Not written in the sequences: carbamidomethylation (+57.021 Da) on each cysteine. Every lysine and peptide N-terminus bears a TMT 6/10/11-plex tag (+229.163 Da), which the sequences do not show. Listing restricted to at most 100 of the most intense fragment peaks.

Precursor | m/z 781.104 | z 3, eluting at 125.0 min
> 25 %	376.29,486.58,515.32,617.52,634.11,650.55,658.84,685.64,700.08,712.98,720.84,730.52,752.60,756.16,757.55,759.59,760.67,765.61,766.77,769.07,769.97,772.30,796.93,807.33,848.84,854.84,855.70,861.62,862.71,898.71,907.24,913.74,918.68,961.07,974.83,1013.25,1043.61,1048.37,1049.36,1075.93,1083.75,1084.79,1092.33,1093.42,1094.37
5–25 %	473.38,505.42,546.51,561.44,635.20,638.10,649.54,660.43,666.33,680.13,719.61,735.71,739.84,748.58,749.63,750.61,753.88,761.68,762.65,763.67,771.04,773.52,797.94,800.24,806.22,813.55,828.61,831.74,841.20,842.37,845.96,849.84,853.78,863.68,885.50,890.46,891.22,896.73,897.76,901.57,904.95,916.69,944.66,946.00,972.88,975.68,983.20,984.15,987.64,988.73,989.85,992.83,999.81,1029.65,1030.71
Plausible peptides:
  IGDLQAFQGH[Oxidation]GAGNLAGLK	50%
Peak labels:
376.29  y1
685.64  b11^2+
515.32  b3 or y9^2+
898.71  b16^2+
617.52  y4
730.52  y5
720.84  b12^2+
1029.65  y9
546.51  y3
901.57  y7
1030.71  y9 M+1

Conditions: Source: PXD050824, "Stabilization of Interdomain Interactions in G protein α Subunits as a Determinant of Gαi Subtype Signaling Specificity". Taxon: Homo sapiens. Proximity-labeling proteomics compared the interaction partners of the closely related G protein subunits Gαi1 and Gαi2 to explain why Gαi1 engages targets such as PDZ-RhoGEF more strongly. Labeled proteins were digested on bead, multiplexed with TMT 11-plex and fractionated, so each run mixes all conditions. On-bead tryptic digestion of proximity-labeled proteins, TMT 11-plex labeling, high-pH reversed-phase fractionation into eight fractions; nanoLC C18 50 cm, Orbitrap Fusion with multinotch SPS-MS3 quantitation. Peptides were produced with trypsin as the protease. Note that the data were acquired on Orbitrap Fusion with CID fragmentation. The fragment scans are low resolution (about ±0.5 m/z).